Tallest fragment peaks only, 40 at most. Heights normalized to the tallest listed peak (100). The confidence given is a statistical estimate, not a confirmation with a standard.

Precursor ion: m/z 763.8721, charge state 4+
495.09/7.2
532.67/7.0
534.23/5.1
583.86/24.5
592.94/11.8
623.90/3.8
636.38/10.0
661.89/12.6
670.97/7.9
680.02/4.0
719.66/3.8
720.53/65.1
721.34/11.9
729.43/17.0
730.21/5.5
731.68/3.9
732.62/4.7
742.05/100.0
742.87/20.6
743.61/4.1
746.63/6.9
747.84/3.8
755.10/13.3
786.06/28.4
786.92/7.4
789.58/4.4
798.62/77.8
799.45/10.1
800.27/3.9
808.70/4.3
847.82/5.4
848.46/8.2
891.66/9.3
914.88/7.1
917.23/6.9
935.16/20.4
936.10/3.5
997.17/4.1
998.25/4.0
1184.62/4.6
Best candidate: (+229.16)-DLC(+57.02)GC(+57.02)YSVSSVLPGC(+57.02)AEPWN(+0.98)HGK(+229.16) (confidence 0.70) / none of these (confidence 0.30)
Precursor neutral mass: 3051.459 Da
Identified fragments:
* 742.05 = y11++
* 798.62 = y12++
* 891.66 = y14++
* 935.16 = y15++
* 592.94 = b8++
* 636.38 = b9++
* 729.43 = b11++
* 786.06 = b12++
* 720.53 = b11-H2O++

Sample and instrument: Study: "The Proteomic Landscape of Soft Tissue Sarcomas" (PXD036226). The analysed material came from Homo sapiens. Recorded for this sample: material: formalin-fixed paraffin-embedded tumour tissue; clinical group: soft tissue sarcoma; mixed: 10 sarcoma patient samples plus pooled reference; fraction: high-pH fraction 05. Proteolytic enzyme: trypsin. Spectra from Orbitrap Fusion Lumos, fragmentation method CID. The fragment scans are low resolution (about ±0.5 m/z).